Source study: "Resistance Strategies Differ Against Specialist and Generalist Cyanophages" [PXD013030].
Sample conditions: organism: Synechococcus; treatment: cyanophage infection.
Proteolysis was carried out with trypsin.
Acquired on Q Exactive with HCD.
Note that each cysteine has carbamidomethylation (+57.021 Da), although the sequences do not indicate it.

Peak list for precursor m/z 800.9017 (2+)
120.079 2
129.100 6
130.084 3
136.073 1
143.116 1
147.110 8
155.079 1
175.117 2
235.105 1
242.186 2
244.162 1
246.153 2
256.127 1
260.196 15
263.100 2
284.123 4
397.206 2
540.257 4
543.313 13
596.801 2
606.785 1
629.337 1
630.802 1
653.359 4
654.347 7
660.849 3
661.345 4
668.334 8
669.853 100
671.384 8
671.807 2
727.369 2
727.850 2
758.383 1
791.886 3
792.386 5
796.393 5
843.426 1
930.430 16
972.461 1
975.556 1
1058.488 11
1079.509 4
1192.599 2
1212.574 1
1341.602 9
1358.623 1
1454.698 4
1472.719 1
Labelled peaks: y1 +K = 147.110 | y2 +L = 260.196 | y5 +PGE = 543.313 | y8 +GDQ = 843.426 | y9 +E = 972.461 | y12^2+ +PLR = 669.853 | y13^2+ +D = 727.369 | b2 +FD = 263.100 | b5 +PLR = 629.337 | b6 +E = 758.383 | b8 +GD = 930.430 | b9 +Q = 1058.488 | b11 +PG = 1212.574 | b11^2+ = 606.785 | b12 +E = 1341.602 | b13 +L = 1454.698 | b13^2+ = 727.850 | y1-NH3 = 130.084 | y2-H2O = 242.186 | y6-H2O = 653.359 | y6-NH3 = 654.347 | y12-H2O^2+ = 660.849 | y12-NH3^2+ = 661.345 | a2 = 235.105 | precursor-H2O^2+ = 791.886 | precursor-NH3^2+ = 792.386 | int. PGE = 284.123 | int. PGEL = 397.206 | int. PLREGD = 668.334 | immonium F = 120.079
Best candidate: FDPLREGDQPGELK 99%
Modified residues: none
Monoisotopic mass: 1599.7893 Da
Precursor error: -0.3 ppm
Bonds covered: 9 of 13
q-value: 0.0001
Measured neutral mass: 1599.789 Da
Residues whose order the peaks leave open: P3-R5, G7-D8, P10-G11